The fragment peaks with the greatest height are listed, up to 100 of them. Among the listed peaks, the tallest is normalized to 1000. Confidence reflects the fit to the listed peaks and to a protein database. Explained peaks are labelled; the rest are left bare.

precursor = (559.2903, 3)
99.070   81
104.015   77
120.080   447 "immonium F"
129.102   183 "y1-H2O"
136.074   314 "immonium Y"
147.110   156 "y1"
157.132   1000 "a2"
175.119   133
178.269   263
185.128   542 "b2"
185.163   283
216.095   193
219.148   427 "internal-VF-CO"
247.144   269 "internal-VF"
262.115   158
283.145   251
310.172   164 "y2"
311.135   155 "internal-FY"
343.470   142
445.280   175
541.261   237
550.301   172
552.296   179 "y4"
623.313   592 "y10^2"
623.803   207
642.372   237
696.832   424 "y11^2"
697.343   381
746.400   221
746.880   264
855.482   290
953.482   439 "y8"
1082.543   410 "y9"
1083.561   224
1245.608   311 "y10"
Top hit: AIVFYETDGKLEYK
Est. probability: 99%
Monoisotopic mass: 1674.8505 Da; Precursor error: -0.8 ppm; Bonds covered: 8 of 13; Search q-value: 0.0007; Order not shown by the fragments: A1-I2, T7-K10, L11-E12

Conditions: Recorded for this sample: organism: Saccharomyces cerevisiae. Protein digestion was performed with trypsin. Peptide fragmentation: HCD.